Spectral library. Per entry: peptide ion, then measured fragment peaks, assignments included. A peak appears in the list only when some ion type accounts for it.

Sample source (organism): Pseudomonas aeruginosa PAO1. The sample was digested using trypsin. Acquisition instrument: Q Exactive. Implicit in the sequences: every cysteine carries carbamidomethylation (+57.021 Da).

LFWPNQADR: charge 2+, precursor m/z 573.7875
159.091	68	Imm-W
175.119	38	y1
233.164	26	a2
261.159	10	b2
350.671	18	y6²⁺
603.286	8	y5
700.335	100	y6
886.416	22	y7
Certainty: high, 98%